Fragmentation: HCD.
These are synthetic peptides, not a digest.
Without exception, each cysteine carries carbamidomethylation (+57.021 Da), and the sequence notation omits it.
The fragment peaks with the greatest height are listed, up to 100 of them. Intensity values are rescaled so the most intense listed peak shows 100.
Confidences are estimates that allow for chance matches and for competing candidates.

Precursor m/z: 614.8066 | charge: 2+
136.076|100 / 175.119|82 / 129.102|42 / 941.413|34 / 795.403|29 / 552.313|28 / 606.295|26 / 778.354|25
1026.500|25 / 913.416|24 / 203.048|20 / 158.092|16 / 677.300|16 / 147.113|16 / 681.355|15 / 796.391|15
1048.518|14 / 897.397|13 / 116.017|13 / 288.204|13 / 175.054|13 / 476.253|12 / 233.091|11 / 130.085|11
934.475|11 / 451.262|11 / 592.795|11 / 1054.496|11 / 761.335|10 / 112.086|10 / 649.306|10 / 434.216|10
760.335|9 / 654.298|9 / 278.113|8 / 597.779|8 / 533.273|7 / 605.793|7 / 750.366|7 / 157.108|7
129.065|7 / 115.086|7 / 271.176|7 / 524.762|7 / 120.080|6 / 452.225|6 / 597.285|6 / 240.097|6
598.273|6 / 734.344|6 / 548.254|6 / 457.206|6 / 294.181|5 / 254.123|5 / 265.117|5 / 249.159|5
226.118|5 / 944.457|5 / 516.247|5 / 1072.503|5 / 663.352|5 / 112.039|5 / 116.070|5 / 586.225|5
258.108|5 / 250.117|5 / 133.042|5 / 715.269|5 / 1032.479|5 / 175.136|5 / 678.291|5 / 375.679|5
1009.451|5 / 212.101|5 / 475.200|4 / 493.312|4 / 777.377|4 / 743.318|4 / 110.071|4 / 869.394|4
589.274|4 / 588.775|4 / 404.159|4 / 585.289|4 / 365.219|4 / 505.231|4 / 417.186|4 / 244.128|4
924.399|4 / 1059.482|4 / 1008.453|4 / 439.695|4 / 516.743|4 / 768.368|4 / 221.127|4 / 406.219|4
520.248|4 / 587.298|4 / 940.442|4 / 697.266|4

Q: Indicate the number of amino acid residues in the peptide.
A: Residue count: 9.

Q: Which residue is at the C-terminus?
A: Arginine, symbol R.

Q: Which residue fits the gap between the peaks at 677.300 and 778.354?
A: The peaks are 101.054 apart, matching threonine (T) with residue mass 101.048.

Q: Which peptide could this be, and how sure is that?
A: YNRNETYIR
Match confidence: confident

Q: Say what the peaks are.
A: 112.086 -> immonium R-NH3, 136.076 -> immonium Y, 157.108 -> y1-H2O+, 158.092 -> y1-NH3+, 175.119 -> y1+, 250.117 -> a2+, 265.117 -> int TY, 271.176 -> y2-NH3+, 278.113 -> b2+, 288.204 -> y2+, 406.219 -> a3+, 417.186 -> b3-NH3+, 434.216 -> b3+, 451.262 -> y3+, 476.253 -> y7++, 524.762 -> y8-NH3++, 533.273 -> y8++, 548.254 -> b4+, 552.313 -> y4+, 606.295 -> prec-NH3++, 649.306 -> a5+, 663.352 -> y5-H2O+, 677.300 -> b5+, 681.355 -> y5+, 760.335 -> b6-H2O+, 778.354 -> b6+, 795.403 -> y6+, 913.416 -> a7+, 934.475 -> y7-NH3+, 941.413 -> b7+, 1026.500 -> a8+, 1048.518 -> y8-NH3+, 1054.496 -> b8+

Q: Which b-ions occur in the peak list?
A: b2, b3, b4, b5, b6, b7 and b8.